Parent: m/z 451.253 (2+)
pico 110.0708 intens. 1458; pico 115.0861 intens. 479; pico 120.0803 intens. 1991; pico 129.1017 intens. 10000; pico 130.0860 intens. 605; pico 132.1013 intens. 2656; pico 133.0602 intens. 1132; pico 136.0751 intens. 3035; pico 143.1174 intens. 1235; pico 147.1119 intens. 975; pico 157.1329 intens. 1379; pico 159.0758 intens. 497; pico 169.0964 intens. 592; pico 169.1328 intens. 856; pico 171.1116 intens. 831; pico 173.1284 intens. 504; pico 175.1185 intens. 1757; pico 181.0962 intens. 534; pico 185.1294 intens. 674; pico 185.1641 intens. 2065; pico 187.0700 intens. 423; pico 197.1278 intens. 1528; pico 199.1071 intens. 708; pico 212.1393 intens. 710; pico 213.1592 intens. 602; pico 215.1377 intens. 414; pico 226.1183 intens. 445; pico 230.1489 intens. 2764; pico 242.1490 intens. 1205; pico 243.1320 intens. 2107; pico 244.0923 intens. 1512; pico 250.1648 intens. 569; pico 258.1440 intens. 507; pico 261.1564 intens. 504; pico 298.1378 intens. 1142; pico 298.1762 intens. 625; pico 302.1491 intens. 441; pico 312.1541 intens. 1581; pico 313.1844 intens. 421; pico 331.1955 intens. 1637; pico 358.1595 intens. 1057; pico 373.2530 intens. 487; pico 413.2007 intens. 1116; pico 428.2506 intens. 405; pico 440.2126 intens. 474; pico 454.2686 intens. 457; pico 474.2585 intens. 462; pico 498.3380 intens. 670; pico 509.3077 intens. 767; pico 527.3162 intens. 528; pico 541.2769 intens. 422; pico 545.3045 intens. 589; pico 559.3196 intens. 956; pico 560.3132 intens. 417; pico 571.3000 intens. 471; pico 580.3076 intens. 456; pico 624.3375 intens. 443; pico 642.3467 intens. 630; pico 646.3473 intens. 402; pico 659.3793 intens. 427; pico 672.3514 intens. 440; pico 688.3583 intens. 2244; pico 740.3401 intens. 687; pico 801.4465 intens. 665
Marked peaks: y1 at 132.1013, b2-H2O at 212.1393, b2 at 230.1489, y2-H2O at 242.1490, y2-NH3 at 243.1320, TPV internal at 298.1762, PVD internal at 312.1541, b3-H2O at 313.1844, b3 at 331.1955, y3-NH3 at 358.1595, TPVD internal at 413.2007, b4 at 428.2506, PVDQ internal at 440.2126, y4 at 474.2585, b5-H2O at 509.3077, b5 at 527.3162, y5 at 571.3000, b6-H2O at 624.3375, b6 at 642.3467, y6 at 672.3514
Best candidate: TKTPVDQL [very strong, 99%]
Formula: C39H68N10O14; Share of listed intensity explained: 30%; Bonds covered: 6 of 7; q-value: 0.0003; Measured neutral mass: 900.491 Da

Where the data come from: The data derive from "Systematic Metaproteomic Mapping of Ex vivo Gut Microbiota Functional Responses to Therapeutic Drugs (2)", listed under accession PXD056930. Sample details: organism: human gut metagenome; material: feces (ex vivo cultured gut microbiota). The protease used was trypsin. Acquisition details: instrument Orbitrap Exploris 480, fragmentation HCD.